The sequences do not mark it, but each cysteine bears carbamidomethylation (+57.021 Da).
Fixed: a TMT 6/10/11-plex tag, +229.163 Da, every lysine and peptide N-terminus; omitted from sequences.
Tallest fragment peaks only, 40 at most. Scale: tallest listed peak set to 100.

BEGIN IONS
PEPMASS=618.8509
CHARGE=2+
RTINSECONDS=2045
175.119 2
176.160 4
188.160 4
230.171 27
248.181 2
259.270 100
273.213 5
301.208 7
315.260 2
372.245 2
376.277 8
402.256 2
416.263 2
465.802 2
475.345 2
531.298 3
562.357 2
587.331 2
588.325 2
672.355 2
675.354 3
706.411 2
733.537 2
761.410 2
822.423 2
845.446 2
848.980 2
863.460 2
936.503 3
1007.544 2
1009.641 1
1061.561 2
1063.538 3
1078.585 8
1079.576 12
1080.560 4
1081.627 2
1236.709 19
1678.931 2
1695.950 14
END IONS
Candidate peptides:
1. ATEGSWK [90%]
Elemental formula: C50[13C]8H91N11[15N]2O16
Bonds covered: 6 of 6
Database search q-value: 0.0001
Protein match: Putative phage-related protein YobO (yobO, O34433)
Species: Bacillus subtilis
Neutral mass: 1235.687 Da
Residues whose order the peaks leave open: none
Fragment matches: whole tag at 230.171; a1 at 273.213; b1 at 301.208; y1 at 376.277; b2 at 402.256; b3 at 531.298; y2 at 562.357; b4 at 588.325; b5 at 675.354; y4 at 706.411; y6 at 936.503; parent at 1236.709

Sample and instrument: Source organism: Bacillus subtilis PY79. Recorded for this sample: strain: PY79; material: mature spores; extract: high pH reversed-phase peptide fraction; fraction: 4. The protein sample was treated with trypsin for digestion. Spectrometer: Orbitrap Fusion.